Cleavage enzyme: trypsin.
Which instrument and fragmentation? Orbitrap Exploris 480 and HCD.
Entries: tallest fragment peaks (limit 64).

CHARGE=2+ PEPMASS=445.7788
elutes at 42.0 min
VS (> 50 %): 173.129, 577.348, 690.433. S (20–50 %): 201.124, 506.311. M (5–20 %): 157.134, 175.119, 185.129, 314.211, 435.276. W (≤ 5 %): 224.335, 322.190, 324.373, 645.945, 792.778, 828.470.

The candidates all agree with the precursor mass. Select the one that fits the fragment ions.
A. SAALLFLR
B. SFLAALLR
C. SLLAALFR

The answer is C. Per candidate, the matched b and y ions number 2 for A, 1 for B and 8 for C.

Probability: 0.99
Annotated peaks:
* 175.12 = y1+
* 322.19 = y2+
* 435.28 = y3+
* 506.31 = y4+
* 577.35 = y5+
* 690.43 = y6+
* 201.12 = b2+
* 314.21 = b3+
* 173.13 = a2+
* 157.13 = int(LA-CO)
* 185.13 = int(LA)